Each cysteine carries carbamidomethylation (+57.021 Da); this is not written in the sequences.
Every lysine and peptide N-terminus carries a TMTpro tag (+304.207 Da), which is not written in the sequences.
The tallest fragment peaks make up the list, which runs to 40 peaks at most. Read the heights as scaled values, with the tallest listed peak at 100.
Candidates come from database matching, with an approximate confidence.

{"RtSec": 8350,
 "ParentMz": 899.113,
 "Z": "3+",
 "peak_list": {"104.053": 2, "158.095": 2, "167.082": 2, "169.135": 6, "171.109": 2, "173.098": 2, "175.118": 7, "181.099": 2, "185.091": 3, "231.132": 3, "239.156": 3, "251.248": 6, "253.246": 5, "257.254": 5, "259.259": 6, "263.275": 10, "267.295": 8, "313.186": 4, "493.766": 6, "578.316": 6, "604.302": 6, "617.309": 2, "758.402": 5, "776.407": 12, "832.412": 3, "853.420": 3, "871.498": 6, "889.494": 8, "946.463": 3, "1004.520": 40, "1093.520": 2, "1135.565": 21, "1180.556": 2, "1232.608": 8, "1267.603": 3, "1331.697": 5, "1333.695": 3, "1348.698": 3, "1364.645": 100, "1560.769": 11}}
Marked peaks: 175.118: y1; 604.302: y5; 832.412: y7; 946.463: y8; 1093.520: y9; 1180.556: y10; 1267.603: y11; 1364.645: y12; 1560.769: y14; 578.316: b3; 776.407: b5; 889.494: b6; 1004.520: b7; 1135.565: b8; 1232.608: b9; 1331.697: b10; 158.095: y1-NH3; 758.402: b5-H2O; 871.498: b6-H2O; 167.082: internal PS-H2O; 185.091: internal PS; 104.053: imm. M
Candidates, best first:
* ESGPTLDMPVPSSFNDITQEAR 99%
Residues the ladder does not order: E1-G3, P4-T5, D16-I17, T18-A21

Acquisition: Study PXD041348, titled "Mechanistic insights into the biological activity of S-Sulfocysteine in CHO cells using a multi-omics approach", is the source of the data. Sample origin: Cricetulus griseus. The digest was prepared with trypsin. MS instrument: timsTOF Pro.